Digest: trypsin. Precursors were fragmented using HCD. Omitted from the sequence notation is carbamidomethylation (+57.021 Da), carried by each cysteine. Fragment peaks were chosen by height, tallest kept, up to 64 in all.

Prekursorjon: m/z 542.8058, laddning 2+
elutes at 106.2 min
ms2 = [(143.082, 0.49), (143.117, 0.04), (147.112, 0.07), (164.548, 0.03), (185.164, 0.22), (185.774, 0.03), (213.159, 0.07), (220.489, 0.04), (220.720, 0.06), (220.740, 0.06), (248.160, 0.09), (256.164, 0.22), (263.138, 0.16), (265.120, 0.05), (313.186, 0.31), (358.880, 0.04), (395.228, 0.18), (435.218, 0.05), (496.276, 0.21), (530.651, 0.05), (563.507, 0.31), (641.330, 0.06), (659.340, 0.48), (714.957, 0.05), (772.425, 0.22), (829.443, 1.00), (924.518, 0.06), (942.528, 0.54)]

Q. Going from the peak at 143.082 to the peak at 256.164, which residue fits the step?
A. Delta = 113.082; match: leucine or isoleucine (L/I) (residue mass 113.084).

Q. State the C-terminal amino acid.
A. K = lysine.

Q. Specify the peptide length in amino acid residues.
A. Number of residues: 9.

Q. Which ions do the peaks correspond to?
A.
829.443  y7+
942.528  y8+
143.082  b1+
659.340  y5+
313.186  b3+
256.164  b2+
772.425  y6+
496.276  y4+
395.228  y3+
248.160  y2+
147.112  y1+
641.330  y5-H2O+
924.518  y8-H2O+
265.120  internal YT

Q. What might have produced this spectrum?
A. [Carbamyl]-VLGIYTFTK (confidence 0.99)

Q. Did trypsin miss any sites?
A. Missed sites: 0.